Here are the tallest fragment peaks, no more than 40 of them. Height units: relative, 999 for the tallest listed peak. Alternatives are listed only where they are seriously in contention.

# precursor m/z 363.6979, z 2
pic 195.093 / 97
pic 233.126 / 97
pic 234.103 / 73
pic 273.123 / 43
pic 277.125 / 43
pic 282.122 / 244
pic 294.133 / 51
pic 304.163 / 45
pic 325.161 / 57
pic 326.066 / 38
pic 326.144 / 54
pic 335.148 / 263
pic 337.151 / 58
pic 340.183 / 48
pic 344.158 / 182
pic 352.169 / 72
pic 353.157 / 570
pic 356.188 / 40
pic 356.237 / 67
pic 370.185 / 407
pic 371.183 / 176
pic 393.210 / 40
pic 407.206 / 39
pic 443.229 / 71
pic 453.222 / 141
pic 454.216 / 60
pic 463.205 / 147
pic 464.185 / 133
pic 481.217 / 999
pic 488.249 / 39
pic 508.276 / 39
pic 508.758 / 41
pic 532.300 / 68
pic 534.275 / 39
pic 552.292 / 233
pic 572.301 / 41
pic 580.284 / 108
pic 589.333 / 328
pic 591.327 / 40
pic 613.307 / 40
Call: HGSAQVK
Posterior probability: 99%
Other contenders: none found
Modifications: none
Mass error: -1.1 ppm
Explained intensity: 62%
Cleavages seen: 5 of 6
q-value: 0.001
Termini: one end was not made by the enzyme
Peak annotations: b3 (282.122), a4 (325.161), b4-H2O (335.148), internal-GSAQ (344.158), b4 (353.157), a5 (453.222), b5-H2O (463.205), b5 (481.217), a6 (552.292), y6-NH3 (572.301), b6 (580.284), y6 (589.333)

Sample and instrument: Sample origin: Homo sapiens. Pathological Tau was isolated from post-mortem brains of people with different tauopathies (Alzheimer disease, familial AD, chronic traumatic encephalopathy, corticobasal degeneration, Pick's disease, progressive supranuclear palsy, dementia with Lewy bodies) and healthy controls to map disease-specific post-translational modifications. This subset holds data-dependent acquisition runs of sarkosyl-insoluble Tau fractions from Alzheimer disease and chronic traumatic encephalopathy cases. Proteins were digested with trypsin. Tandem mass spectra were obtained on timsTOF Pro.